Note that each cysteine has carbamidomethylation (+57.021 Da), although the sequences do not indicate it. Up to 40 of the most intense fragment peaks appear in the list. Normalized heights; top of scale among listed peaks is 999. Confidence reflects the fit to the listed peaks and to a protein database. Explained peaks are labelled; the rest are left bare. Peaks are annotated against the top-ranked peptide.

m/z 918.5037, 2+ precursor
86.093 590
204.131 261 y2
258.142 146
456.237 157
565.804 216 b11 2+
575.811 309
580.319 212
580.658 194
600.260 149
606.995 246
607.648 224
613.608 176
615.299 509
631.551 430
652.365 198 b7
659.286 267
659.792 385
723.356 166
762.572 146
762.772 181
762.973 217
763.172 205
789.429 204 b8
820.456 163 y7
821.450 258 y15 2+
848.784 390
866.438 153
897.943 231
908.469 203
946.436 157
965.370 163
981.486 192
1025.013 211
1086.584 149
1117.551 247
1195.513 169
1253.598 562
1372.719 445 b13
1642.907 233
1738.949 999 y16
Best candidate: PPSTGIVHQVNLEFLGK
Conf.: secure, 99%
Calculated mass: 1834.9941 Da
Share of listed intensity explained: 26%
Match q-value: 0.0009
Termini: one end was not made by the enzyme
Order taken from the database: S3-V7, Q9-V10, L12-E13, F14-L15, G16-K17

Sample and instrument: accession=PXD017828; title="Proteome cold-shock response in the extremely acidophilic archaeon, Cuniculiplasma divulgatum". The specimen is from Cuniculiplasma divulgatum. Sample details: strain: S5 (JCM 30642T); material: cells; medium: modified DSMZ medium 88. Digestion of the proteins employed trypsin.